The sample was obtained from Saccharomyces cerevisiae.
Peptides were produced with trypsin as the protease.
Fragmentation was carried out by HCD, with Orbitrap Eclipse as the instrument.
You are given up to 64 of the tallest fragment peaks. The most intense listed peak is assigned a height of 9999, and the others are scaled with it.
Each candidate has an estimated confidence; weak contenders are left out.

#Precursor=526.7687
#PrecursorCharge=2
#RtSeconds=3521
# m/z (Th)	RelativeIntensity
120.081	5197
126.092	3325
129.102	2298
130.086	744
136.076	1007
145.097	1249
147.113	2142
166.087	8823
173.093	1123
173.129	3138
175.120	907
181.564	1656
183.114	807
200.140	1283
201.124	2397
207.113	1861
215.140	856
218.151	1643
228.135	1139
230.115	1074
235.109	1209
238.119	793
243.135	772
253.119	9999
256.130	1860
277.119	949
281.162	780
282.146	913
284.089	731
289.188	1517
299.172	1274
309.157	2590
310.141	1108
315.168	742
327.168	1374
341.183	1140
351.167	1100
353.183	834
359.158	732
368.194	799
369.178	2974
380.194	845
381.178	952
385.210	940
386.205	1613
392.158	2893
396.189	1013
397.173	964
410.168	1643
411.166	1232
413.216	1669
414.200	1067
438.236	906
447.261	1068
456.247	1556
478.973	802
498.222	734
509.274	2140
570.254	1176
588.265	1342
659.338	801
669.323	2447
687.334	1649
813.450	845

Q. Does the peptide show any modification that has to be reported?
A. No, nothing to report.

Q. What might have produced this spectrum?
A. TATQEGVISF (confident)

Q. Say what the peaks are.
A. imm. F = 120.081, a2 = 145.097, y1 = 166.087, b2 = 173.093, y2-18 = 235.109, y2 = 253.119, b3-18 = 256.130, internal TQE = 359.158, internal QEGV = 414.200, y4-18 = 447.261, b6-18 = 570.254, b6 = 588.265, a7 = 659.338, b7-18 = 669.323, b7 = 687.334